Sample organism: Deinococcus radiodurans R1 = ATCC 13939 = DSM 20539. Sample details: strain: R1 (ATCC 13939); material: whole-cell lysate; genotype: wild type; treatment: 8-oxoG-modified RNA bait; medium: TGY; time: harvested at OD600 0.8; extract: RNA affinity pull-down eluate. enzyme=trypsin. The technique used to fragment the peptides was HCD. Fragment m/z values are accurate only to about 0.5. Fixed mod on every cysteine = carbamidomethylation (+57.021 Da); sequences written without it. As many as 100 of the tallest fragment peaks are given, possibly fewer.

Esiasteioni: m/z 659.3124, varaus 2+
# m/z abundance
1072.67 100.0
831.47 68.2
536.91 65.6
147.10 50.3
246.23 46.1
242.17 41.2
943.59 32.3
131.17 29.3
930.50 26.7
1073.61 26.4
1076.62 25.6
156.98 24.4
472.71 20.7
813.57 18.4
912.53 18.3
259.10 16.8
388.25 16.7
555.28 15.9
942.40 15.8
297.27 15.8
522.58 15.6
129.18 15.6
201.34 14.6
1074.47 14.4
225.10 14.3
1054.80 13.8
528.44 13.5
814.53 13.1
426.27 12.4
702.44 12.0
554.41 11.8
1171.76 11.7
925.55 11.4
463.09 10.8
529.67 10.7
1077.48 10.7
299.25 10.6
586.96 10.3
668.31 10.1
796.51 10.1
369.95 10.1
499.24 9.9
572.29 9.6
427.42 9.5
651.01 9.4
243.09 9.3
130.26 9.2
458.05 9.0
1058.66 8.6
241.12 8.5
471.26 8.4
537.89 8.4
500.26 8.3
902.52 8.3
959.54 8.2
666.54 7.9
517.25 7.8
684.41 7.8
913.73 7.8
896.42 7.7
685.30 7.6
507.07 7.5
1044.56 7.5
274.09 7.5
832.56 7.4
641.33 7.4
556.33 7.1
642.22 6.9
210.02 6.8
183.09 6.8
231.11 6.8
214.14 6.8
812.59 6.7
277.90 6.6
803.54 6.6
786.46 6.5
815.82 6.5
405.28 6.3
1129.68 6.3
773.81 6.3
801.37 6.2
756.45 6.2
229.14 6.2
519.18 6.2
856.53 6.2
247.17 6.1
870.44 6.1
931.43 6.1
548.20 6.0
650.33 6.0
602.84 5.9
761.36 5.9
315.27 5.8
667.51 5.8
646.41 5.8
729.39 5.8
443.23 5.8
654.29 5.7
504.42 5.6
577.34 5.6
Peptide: IQGKEEEEEVGA [99%]
Modified residues: none; Calculated monoisotopic mass: 1316.6096 Da; Cleavages seen: 7 of 11; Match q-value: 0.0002; Precursor neutral mass: 1316.610 Da
Peak annotations:
m/z 1072.67: b9
m/z 536.91: b9^2+
m/z 147.10: y2
m/z 246.23: y3
m/z 242.17: b2
m/z 943.59: b8
m/z 1073.61: b9 13C
m/z 1076.62: y10
m/z 129.18: y2-H2O
m/z 225.10: b2-NH3
m/z 528.44: a5
m/z 1171.76: b10
m/z 925.55: b8-H2O
m/z 1077.48: y10 13C
m/z 299.25: b3
m/z 796.51: b7-H2O
m/z 1058.66: y10-H2O
m/z 1044.56: a9
m/z 214.14: a2
m/z 786.46: a7
m/z 602.84: y11^2+
m/z 504.42: y5